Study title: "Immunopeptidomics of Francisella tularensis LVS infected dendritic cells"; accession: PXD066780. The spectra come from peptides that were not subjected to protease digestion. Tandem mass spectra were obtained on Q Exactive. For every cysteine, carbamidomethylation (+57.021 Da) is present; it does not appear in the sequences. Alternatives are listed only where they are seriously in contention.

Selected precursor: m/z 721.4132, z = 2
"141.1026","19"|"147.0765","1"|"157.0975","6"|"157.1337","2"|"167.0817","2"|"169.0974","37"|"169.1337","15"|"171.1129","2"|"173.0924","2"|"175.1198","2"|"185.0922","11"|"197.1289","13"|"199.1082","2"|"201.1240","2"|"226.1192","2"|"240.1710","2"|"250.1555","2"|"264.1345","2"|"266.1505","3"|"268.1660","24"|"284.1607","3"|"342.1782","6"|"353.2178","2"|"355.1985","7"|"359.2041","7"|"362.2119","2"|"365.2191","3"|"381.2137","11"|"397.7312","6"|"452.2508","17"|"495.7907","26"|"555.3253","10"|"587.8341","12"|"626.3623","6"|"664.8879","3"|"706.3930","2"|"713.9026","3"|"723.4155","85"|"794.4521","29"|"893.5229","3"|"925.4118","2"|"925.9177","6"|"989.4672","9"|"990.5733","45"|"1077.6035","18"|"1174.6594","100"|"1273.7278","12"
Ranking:
- APVPSPVAPAPVPSR, firm
PTMs: none
Monoisotopic mass: 1440.8089 Da
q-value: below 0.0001
Protein's organism: Mus musculus
Neutral mass: 1440.812 Da
Assignments:
- y1 +R, 175.1198
- y3 +PS, 359.2041
- y5 +PV, 555.3253
- y6 +A, 626.3623
- y7 +P, 723.4155
- y7++, 362.2119
- y8 +A, 794.4521
- y8++, 397.7312
- y9 +V, 893.5229
- y10 +P, 990.5733
- y10++, 495.7907
- y11 +S, 1077.6035
- y12 +P, 1174.6594
- y12++, 587.8341
- y13 +V, 1273.7278
- b2 +AP, 169.0974
- b3 +V, 268.1660
- b4 +P, 365.2191
- b5 +S, 452.2508
- y3-NH3, 342.1782
- y7-NH3, 706.3930
- b3-H2O, 250.1555
- a2, 141.1026
- a3, 240.1710
- internal-PS-CO, 157.0975
- internal-PS-H2O, 167.0817
- internal-PV-CO, 169.1337
- internal-VA, 171.1129
- internal-PS, 185.0922
- internal-PV, 197.1289
- internal-PAP, 266.1505
- internal-VPS, 284.1607
- internal-SPVA, 355.1985
- internal-PVPS, 381.2137